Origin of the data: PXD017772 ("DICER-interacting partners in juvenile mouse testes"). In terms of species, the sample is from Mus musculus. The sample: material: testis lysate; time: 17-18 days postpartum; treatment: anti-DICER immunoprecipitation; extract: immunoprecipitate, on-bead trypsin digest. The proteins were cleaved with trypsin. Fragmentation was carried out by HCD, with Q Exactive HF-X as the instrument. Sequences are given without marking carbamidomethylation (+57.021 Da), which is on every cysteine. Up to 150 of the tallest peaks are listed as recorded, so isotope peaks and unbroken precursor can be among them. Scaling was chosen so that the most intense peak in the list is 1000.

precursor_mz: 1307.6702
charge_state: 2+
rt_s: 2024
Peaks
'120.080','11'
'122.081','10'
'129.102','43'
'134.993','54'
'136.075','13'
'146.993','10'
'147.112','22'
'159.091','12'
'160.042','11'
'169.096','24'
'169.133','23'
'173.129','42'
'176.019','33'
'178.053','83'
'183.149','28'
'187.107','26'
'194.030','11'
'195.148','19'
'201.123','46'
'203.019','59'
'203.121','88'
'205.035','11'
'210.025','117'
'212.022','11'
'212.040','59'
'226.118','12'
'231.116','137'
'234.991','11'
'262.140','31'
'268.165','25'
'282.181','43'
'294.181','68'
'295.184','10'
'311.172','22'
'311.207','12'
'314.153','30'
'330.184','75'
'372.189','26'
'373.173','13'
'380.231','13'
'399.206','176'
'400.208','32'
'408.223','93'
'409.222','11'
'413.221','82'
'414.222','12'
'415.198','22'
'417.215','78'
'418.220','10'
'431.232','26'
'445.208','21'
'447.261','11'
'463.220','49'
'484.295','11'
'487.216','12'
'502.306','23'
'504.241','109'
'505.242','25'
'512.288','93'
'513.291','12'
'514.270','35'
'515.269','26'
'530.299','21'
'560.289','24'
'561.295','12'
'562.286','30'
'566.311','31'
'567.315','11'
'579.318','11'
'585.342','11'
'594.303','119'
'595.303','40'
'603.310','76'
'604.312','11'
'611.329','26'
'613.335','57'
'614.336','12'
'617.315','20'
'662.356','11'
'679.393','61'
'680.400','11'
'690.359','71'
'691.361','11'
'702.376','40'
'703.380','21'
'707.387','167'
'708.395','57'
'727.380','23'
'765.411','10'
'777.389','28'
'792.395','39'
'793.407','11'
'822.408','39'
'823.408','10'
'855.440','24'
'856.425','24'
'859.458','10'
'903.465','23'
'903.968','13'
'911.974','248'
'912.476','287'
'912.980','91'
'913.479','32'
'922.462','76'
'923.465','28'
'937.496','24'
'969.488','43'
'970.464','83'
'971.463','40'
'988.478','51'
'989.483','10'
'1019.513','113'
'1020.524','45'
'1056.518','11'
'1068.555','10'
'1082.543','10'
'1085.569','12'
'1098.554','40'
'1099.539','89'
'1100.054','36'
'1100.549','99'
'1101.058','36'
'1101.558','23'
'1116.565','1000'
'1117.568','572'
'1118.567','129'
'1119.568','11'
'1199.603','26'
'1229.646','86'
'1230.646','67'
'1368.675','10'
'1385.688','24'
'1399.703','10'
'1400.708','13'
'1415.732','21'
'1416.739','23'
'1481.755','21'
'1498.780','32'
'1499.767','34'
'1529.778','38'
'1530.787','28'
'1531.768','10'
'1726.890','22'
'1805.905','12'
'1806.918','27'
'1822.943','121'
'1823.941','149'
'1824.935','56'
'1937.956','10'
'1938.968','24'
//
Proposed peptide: MVVSIFDPPVNWLPPGYVVNQDK - 99%
PTMs: none | Formula: C123H184N28O33S | Precursor mass error: -1.6 ppm | Share of listed intensity explained: 76% | Cleavages seen: 17 of 22 | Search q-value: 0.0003 | Protein: Endoribonuclease Dicer (Dicer1, Q8R418) | Observed mass: 2613.326 Da
Interpreted peaks:
- y1+, 147.112
- y2+, 262.140
- y4+, 504.241
- y5+, 603.310
- y6+, 702.376
- y8+, 922.462
- y9+, 1019.513
- y10+, 1116.565
- y11+, 1229.646
- y12+, 1415.732
- y13+, 1529.778
- y16+, 1822.943
- y16++, 911.974
- y17+, 1937.956
- y17++, 969.488
- b2+, 231.116
- b3+, 330.184
- b4+, 417.215
- b5+, 530.299
- b7+, 792.395
- b10+, 1085.569
- b11+, 1199.603
- b12+, 1385.688
- b13+, 1498.780
- y1-H2O+, 129.102
- y3-H2O+, 372.189
- y3-NH3+, 373.173
- y4-NH3+, 487.216
- y10-H2O+, 1098.554
- y10-NH3+, 1099.539
- y16-NH3+, 1805.905
- y16-NH3++, 903.465
- b4-H2O+, 399.206
- b5-H2O+, 512.288
- b12-NH3+, 1368.675
- b13-NH3+, 1481.755
- a2+, 203.121
- a5+, 502.306
- VS-H2O internal, 169.096
- SI-CO internal, 173.129
- VS internal, 187.107
- SI internal, 201.123
- PPV internal, 294.181
- PVN internal, 311.172
- PPVN internal, 408.223
- PPGY internal, 415.198
- VSIF internal, 447.261
- SIFD internal, 463.220
- PPVNW internal, 594.303
- PPGYVV internal, 613.335
- PPVNWL internal, 707.387
- imm. F, 120.080
- imm. Y, 136.075
- imm. W, 159.091
- PPV internal M+1, 295.184
- b4-H2O+ M+1, 400.208
- PPVN internal M+1, 409.222
- b4+ M+1, 418.220
- y4+ M+1, 505.242
- b5-H2O+ M+1, 513.291
- PPVNW internal M+1, 595.303
- y5+ M+1, 604.312
- PPGYVV internal M+1, 614.336
- y6+ M+1, 703.380
- PPVNWL internal M+1, 708.395
- y16-NH3++ M+1, 903.968
- y16++ M+1, 912.476
- y16++ M+2, 912.980
- y16++ M+3, 913.479
- y8+ M+1, 923.465
- y9+ M+1, 1020.524
- y10-NH3+ M+1, 1100.549
- y10-NH3+ M+2, 1101.558
- y10+ M+1, 1117.568
- y10+ M+2, 1118.567
- y10+ M+3, 1119.568
- y11+ M+1, 1230.646
- y12+ M+1, 1416.739
- y13+ M+1, 1530.787
- y16+ M+1, 1823.941
- y16+ M+2, 1824.935